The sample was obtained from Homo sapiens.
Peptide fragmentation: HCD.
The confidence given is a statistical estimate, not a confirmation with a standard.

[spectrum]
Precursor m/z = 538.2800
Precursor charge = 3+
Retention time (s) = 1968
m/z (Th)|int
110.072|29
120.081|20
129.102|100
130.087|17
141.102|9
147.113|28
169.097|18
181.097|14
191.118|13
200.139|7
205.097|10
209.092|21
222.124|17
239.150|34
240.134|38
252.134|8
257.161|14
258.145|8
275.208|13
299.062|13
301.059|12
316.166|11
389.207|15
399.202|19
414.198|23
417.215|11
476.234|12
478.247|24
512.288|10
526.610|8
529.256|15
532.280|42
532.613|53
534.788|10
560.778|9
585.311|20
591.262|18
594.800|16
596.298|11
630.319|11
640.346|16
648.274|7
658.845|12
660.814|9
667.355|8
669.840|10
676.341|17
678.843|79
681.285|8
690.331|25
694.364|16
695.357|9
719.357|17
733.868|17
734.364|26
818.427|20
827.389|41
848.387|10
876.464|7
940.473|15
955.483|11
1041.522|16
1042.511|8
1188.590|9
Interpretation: KQPAFTIHVDEAEK
Est. probability: 99%
Alternatives: -
Mods: none
Mass error: -4.6 ppm
Intensity explained: 62%
Taxon: Homo sapiens
Order not fixed by the main ion series: K1-Q2, E11-E13
Ion assignments:
m/z 110.072: immonium H
m/z 120.081: b2-H2O++
m/z 129.102: y1-H2O
m/z 130.087: y1-NH3
m/z 147.113: y1
m/z 169.097: b3-NH3++
m/z 239.150: b2-H2O
m/z 240.134: b2-NH3
m/z 257.161: b2
m/z 258.145: y2-H2O
m/z 316.166: int. PAF
m/z 414.198: y7++
m/z 417.215: int. PAFT
m/z 476.234: y4
m/z 532.280: precursor-H2O+++
m/z 532.613: precursor-NH3+++
m/z 591.262: y5
m/z 594.800: y10++
m/z 630.319: y11++
m/z 667.355: int. PAFTIH
m/z 669.840: y12-H2O++
m/z 678.843: y12++
m/z 690.331: y6
m/z 733.868: b13++
m/z 734.364: y13-NH3++
m/z 827.389: y7
m/z 940.473: y8
m/z 1041.522: y9
m/z 1188.590: y10